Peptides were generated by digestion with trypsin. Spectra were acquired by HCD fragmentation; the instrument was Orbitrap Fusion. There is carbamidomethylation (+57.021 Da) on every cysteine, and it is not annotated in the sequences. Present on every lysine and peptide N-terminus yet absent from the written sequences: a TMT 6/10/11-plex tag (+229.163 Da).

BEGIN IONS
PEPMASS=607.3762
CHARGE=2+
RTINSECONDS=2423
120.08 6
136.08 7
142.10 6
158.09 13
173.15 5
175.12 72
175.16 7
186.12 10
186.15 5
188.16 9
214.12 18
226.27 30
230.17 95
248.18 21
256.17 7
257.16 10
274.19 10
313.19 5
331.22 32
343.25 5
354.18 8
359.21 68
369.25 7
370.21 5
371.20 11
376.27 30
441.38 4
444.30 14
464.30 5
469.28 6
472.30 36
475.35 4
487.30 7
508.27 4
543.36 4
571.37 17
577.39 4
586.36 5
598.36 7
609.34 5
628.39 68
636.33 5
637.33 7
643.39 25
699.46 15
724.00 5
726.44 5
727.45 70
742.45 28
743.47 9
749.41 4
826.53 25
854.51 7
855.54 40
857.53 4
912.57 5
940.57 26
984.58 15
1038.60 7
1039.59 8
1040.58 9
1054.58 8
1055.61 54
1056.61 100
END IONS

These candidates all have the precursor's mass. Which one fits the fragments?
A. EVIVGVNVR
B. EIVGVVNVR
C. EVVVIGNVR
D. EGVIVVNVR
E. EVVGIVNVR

B

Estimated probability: 99%
Fragment matches:
y1-NH3: 158.09
y1: 175.12
internal VN-CO: 186.12
internal VN: 214.12
cleaved tag: 230.17
internal VGV: 256.17
y2-NH3: 257.16
y2: 274.19
internal VVN: 313.19
a1: 331.22
b1: 359.21
internal IVGV: 369.25
internal GVVN: 370.21
y3-NH3: 371.20
a2: 444.30
b2: 472.30
y4: 487.30
b3: 571.37
y5: 586.36
b4: 628.39
y6: 643.39
a5: 699.46
b5: 727.45
y7: 742.45
b6: 826.53
y8: 855.54
a7: 912.57
b7: 940.57